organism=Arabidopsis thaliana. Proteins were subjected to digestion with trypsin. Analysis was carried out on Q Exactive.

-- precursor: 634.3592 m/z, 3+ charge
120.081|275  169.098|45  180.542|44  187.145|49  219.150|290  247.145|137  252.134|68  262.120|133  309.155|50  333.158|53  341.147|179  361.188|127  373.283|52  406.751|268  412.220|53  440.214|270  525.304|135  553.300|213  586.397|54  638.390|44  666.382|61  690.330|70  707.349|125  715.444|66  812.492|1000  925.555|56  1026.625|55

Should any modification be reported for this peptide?
Nope.

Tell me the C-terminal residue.
K, that is, lysine.

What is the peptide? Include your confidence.
* VFNFAAGPATLPENVLLK 0.99

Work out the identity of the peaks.
120.081 [imm F], 169.098 [int. PA], 187.145 [y3(2+)], 219.150 [a2], 247.145 [b2], 262.120 [int. FN], 333.158 [int. NFA], 341.147 [int. PEN], 361.188 [b3], 373.283 [y3], 406.751 [y7(2+)], 440.214 [int. PENV], 553.300 [int. PENVL], 586.397 [y5], 666.382 [int. PENVLL], 690.330 [b7-17], 707.349 [b7], 715.444 [y6], 812.492 [y7], 1026.625 [y9]

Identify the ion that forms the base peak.
That's y7 at m/z 812.492, in other words the last 7 residues (PENVLLK), charge 1+.

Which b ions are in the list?
b2, b3 and b7.